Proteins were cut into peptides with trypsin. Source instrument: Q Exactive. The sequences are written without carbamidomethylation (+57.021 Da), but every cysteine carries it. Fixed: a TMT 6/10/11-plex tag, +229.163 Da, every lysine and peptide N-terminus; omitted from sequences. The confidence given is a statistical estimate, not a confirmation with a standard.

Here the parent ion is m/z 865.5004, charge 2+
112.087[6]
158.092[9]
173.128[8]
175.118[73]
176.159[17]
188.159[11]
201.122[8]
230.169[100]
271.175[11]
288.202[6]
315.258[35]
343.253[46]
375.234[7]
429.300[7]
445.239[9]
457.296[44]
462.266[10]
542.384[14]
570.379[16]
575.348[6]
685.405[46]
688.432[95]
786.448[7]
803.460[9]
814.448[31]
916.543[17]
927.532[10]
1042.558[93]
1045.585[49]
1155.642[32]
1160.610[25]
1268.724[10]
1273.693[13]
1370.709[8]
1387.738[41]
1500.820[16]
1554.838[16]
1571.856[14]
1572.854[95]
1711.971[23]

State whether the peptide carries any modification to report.
None to report.

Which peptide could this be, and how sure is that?
LNIDELDLISSIR
Match confidence: 99%

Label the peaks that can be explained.
112.087  immonium R-NH3
158.092  y1-NH3
173.128  IS-CO internal
175.118  y1
201.122  IS internal
230.169  whole tag
271.175  y2-NH3
288.202  y2
315.258  a1
343.253  b1
375.234  y3
429.300  a2
445.239  y4-NH3
457.296  b2
462.266  y4
542.384  a3
570.379  b3
575.348  y5
685.405  b4
688.432  y6
786.448  a5
803.460  y7
814.448  b5
916.543  y8
927.532  b6
1042.558  b7
1045.585  y9
1155.642  b8
1160.610  y10
1268.724  b9
1273.693  y11
1370.709  y12-NH3
1387.738  y12

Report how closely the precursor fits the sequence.
The calculated value is m/z 865.4985, and the resulting error is +2.2 ppm.

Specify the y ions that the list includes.
y1, y2, y3, y4, y5, y6, y7, y8, y9, y10, y11 and y12.

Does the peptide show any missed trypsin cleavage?
No site was missed.